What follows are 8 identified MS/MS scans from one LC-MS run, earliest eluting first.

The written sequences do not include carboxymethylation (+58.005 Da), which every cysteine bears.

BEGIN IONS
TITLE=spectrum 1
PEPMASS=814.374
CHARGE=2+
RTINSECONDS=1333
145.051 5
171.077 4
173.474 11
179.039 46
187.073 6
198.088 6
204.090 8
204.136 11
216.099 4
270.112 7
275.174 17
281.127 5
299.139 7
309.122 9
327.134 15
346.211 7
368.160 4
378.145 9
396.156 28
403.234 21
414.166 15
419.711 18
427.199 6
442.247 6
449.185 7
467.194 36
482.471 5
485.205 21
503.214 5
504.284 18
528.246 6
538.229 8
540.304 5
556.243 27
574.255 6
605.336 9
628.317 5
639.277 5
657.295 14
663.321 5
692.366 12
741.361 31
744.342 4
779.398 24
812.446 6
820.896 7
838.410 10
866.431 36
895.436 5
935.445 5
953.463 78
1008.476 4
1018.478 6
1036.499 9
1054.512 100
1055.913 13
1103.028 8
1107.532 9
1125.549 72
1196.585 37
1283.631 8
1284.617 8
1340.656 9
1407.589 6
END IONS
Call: EGTGSAATSSSSTTGAAGK, probability 0.99
From protein: Eukaryotic translation initiation factor 3 subunit H (EIF3H, A0A8W4FGA3)
Position in protein: 18-36
Species: Sus scrofa
Observed mass: 1626.733 Da
Residues the ladder does not order: E1-G2, T3-G4, G18-K19
Ions assigned: 187.073 (b2), 198.088 (int(GTG-H2O)), 204.136 (y2), 216.099 (int(GTG)), 270.112 (b3-H2O), 275.174 (y3), 327.134 (b4-H2O), 346.211 (y4), 403.234 (y5), 414.166 (b5-H2O), 485.205 (b6-H2O), 503.214 (b6), 504.284 (y6), 556.243 (b7-H2O), 574.255 (b7), 605.336 (y7), 657.295 (b8-H2O), 692.366 (y8), 779.398 (y9), 866.431 (y10), 935.445 (y11-H2O), 953.463 (y11), 1036.499 (y12-H2O), 1054.512 (y12), 1107.532 (y13-H2O), 1125.549 (y13), 1196.585 (y14), 1283.631 (y15)

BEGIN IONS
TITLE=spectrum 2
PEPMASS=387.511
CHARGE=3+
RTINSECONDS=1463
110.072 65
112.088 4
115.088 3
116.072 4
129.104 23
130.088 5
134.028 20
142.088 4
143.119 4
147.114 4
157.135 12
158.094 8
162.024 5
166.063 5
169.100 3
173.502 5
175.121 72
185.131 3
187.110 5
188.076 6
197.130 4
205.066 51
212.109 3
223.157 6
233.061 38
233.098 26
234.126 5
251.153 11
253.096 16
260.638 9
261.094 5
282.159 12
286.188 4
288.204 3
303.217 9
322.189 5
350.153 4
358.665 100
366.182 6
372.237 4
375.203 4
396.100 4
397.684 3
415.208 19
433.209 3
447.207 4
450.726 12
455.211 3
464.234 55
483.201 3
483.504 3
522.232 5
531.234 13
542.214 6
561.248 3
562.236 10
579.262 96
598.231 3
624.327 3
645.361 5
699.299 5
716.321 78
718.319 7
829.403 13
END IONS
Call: VCALHDCKR, probability 0.99
Observed mass: 1159.511 Da
Residues the ladder does not order: none
Ions assigned: 110.072 (imm(H)), 112.088 (imm(R-NH3)), 157.135 (int(AL-CO)), 158.094 (y1-NH3), 175.121 (y1), 185.131 (int(AL)), 205.066 (int(CA-CO)), 223.157 (int(LH-CO)), 233.061 (int(CA)), 233.098 (a2), 251.153 (int(LH)), 253.096 (int(HD)), 261.094 (b2), 286.188 (y2-NH3), 303.217 (y2), 322.189 (int(ALH)), 350.153 (y5-NH3^2), 358.665 (y5^2), 366.182 (int(LHD)), 415.208 (y6^2), 447.207 (y3-NH3), 450.726 (y7^2), 464.234 (y3), 522.232 (y8-H2O^2), 531.234 (y8^2), 561.248 (y4-H2O), 562.236 (y4-NH3), 579.262 (y4), 699.299 (y5-NH3), 716.321 (y5), 829.403 (y6)

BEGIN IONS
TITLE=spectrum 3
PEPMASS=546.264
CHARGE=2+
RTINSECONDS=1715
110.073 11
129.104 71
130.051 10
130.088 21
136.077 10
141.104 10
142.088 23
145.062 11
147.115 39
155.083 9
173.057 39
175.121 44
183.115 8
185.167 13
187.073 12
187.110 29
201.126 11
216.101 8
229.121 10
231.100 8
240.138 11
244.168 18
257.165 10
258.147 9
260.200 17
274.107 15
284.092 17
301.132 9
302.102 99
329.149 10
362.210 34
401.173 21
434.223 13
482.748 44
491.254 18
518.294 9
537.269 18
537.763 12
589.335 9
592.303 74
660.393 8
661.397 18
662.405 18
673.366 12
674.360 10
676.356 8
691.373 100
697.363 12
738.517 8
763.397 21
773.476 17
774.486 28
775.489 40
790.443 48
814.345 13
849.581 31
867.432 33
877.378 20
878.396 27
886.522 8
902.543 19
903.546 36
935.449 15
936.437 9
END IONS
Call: DGEVVTESQK, probability 0.99
Observed mass: 1090.513 Da
Residues the ladder does not order: D1-G2, S8-Q9
Ions assigned: 129.104 (y1-H2O), 130.088 (y1-NH3), 145.062 (a2), 147.115 (y1), 173.057 (b2), 257.165 (y2-H2O), 258.147 (y2-NH3), 274.107 (a3), 284.092 (b3-H2O), 302.102 (b3), 362.210 (y3), 401.173 (b4), 491.254 (y4), 537.269 (precursor-H2O^2), 537.763 (precursor-NH3^2), 592.303 (y5), 673.366 (y6-H2O), 691.373 (y6), 790.443 (y7)

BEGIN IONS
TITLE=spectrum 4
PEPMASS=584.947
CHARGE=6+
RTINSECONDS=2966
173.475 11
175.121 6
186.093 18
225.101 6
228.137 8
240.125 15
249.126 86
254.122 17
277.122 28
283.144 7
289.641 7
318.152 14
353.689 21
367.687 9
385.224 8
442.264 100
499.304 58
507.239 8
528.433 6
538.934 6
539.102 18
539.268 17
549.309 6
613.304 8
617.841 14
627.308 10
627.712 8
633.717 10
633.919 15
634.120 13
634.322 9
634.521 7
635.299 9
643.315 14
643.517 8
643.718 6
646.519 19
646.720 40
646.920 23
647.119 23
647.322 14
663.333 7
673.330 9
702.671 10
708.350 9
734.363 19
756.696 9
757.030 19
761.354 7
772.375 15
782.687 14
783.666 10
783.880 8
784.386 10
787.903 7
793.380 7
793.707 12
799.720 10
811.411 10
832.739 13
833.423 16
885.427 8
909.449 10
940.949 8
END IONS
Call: FEPGQSHAGVVQYSHNQM(ox)QEHVDLRDPNIR, probability 0.90
Observed mass: 3503.638 Da
Residues the ladder does not order: F1-E2, P3-Q12, Y13-S14, N16-E20, V22-D23, L24-D26, P27-I29
Ions assigned: 175.121 (y1), 228.137 (int(AGV)), 249.126 (a2), 277.122 (b2), 283.144 (int(PGQ)), 385.224 (y3-NH3), 442.264 (y7^2), 499.304 (y4), 538.934 (y28^6), 539.102 (y28^6 isotope), 539.268 (y28^6 2nd isotope), 549.309 (y9^2), 617.841 (y10^2), 673.330 (y16^3), 756.696 (y18^3), 757.030 (y18^3 isotope), 811.411 (y13-NH3^2), 940.949 (y15^2)

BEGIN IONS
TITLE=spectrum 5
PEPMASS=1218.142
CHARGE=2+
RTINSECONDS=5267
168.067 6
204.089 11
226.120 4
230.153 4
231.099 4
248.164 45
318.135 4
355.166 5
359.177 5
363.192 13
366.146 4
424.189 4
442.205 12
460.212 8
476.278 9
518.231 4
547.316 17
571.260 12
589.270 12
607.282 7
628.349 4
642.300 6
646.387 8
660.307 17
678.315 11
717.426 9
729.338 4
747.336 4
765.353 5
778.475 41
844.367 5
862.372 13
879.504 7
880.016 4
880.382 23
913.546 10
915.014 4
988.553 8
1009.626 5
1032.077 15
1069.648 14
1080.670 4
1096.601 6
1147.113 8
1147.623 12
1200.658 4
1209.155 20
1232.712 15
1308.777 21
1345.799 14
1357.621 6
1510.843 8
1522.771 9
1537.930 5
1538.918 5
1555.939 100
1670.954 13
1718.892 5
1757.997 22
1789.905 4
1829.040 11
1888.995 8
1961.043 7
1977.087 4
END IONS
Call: AATESFASDPILYRPVAVALDTK, probability 0.99
Observed mass: 2434.269 Da
Residues the ladder does not order: P10-I11, P15-V16, T22-K23
Ions assigned: 226.120 (b3-H2O), 230.153 (y2-H2O), 231.099 (int(TE)), 248.164 (y2), 318.135 (int(TES)), 355.166 (b4-H2O), 363.192 (y3), 442.205 (b5-H2O), 460.212 (b5), 476.278 (y4), 547.316 (y5), 589.270 (b6-H2O), 607.282 (b6), 646.387 (y6), 660.307 (b7-H2O), 678.315 (b7), 717.426 (y7), 747.336 (b8-H2O), 765.353 (b8), 778.475 (y14^2), 862.372 (b9-H2O), 879.504 (y16^2), 880.382 (b9), 913.546 (y9), 915.014 (y17^2), 988.553 (y18^2), 1032.077 (y19^2), 1069.648 (y10), 1096.601 (y20^2), 1147.113 (y21^2), 1147.623 (y21^2 isotope), 1209.155 (precursor-H2O^2), 1232.712 (y11), 1345.799 (y12), 1522.771 (b14), 1537.930 (y14-H2O), 1538.918 (y14-NH3), 1555.939 (y14), 1670.954 (y15), 1718.892 (b16), 1757.997 (y16), 1829.040 (y17), 1888.995 (b18)

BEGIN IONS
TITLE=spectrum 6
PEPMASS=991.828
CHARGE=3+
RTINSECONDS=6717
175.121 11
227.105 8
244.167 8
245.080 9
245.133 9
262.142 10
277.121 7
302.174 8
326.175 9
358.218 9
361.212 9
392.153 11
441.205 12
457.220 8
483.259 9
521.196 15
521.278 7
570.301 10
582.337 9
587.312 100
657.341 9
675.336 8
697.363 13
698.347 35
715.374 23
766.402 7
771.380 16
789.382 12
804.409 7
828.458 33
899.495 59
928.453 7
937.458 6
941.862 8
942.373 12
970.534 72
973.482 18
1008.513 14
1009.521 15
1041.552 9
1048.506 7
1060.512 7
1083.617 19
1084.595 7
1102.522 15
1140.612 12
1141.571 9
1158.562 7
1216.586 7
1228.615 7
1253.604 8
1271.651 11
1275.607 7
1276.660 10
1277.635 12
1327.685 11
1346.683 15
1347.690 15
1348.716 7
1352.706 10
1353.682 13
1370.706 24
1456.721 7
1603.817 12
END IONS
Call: ETPFLSNPGTNLVFEDEIAALQPEVDK, probability 0.99
Observed mass: 2972.462 Da
Residues the ladder does not order: E1-S6, P8-N11, D16-E17, P23-E24, D26-K27
Ions assigned: 227.105 (int(PE)), 245.080 (int(ED)), 245.133 (int(PF)), 262.142 (y2), 277.121 (int(FE)), 326.175 (int(PEV)), 358.218 (int(PFL)), 361.212 (y3), 392.153 (int(FED)), 441.205 (int(PEVD)), 457.220 (b4-H2O), 483.259 (int(PGTNL)), 521.196 (int(FEDE)), 570.301 (b5-H2O), 587.312 (y5), 657.341 (b6-H2O), 675.336 (b6), 697.363 (y6-H2O), 698.347 (y6-NH3), 715.374 (y6), 771.380 (b7-H2O), 789.382 (b7), 828.458 (y7), 899.495 (y8), 970.534 (y9), 1083.617 (y10), 1141.571 (y21-NH3^2), 1158.562 (b11), 1253.604 (b12-H2O), 1271.651 (b12), 1327.685 (y12), 1352.706 (b13-H2O), 1353.682 (b13-NH3), 1370.706 (b13), 1456.721 (y13), 1603.817 (y14)

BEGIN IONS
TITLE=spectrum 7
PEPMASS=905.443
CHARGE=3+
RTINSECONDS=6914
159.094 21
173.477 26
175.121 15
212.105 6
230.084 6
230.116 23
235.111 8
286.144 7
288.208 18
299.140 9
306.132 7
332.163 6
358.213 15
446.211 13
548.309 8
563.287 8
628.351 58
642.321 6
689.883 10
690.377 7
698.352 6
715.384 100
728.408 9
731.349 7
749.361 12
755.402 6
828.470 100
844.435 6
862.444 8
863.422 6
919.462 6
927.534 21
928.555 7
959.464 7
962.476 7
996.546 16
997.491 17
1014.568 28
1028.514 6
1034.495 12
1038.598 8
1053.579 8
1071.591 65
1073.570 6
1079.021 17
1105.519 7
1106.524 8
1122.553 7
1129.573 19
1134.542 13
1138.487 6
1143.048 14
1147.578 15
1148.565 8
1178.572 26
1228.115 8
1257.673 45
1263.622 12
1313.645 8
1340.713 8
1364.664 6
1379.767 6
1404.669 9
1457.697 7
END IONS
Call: TQSFVGEIGDLYM(ox)WGSVLSPNEIR, probability 0.99
Observed mass: 2713.307 Da
Residues the ladder does not order: T1-Q2, S3-V5, G6-E7, Y12-M13, P20-E22
Ions assigned: 159.094 (imm(W)), 175.121 (y1), 212.105 (b2-H2O), 230.116 (b2), 235.111 (int(SF)), 286.144 (int(VGE)), 288.208 (y2), 299.140 (b3-H2O), 446.211 (b4-H2O), 563.287 (b5), 628.351 (y5), 698.352 (y6-NH3), 715.384 (y6), 731.349 (b7-H2O), 749.361 (b7), 828.470 (y7), 844.435 (b8-H2O), 862.444 (b8), 919.462 (b9), 927.534 (y8), 996.546 (y9-H2O), 1014.568 (y9), 1034.495 (b10), 1053.579 (y10-H2O), 1071.591 (y10), 1129.573 (b11-H2O), 1147.578 (b11), 1257.673 (y11), 1340.713 (y12-CH4SO), 1457.697 (b13)

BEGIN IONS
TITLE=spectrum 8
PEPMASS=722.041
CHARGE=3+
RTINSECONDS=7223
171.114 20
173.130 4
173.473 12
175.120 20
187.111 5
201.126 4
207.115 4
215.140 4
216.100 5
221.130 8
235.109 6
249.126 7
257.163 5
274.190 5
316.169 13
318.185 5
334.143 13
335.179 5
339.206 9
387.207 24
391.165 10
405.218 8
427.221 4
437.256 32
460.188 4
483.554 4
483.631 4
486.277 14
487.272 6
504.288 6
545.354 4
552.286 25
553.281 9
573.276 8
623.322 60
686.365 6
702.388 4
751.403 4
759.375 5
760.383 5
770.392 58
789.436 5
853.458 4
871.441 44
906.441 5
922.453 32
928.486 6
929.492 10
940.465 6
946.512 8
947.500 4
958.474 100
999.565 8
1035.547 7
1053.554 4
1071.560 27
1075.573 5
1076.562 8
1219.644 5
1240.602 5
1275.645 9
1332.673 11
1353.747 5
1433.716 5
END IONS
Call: AVFSVLNTGGFLSTFADYVR, probability 0.99
Observed mass: 2163.101 Da
Residues the ladder does not order: A1-V2, L6-N7
Ions assigned: 171.114 (b2), 173.130 (int(LS-CO)), 175.120 (y1), 187.111 (int(SV)), 201.126 (int(LS)), 207.115 (int(FS-CO)), 216.100 (int(NT)), 221.130 (int(TF-CO)), 235.109 (int(FS)), 249.126 (int(TF)), 257.163 (y2-NH3), 274.190 (y2), 318.185 (b3), 334.143 (int(FAD)), 387.207 (b4-H2O), 405.218 (b4), 427.221 (y7-H2O^2), 437.256 (y3), 486.277 (b5-H2O), 504.288 (b5), 552.286 (y4), 623.322 (y5), 770.392 (y6), 871.441 (y7), 940.465 (y8-H2O), 946.512 (b10), 958.474 (y8), 1053.554 (y9-H2O), 1071.560 (y9), 1075.573 (b11-H2O), 1076.562 (b11-NH3), 1275.645 (y11), 1332.673 (y12), 1433.716 (y13)

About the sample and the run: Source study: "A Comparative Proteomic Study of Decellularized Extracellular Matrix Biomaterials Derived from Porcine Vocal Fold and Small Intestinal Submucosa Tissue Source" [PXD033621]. This one is from Sus scrofa. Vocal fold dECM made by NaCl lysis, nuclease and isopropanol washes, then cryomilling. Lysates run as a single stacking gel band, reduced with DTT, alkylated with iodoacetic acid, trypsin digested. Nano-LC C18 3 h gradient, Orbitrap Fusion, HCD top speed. Experimental condition: material: small intestinal submucosa; treatment: decellularized (commercial). Digestion protease: trypsin. Mass spectrometer used: Orbitrap Fusion.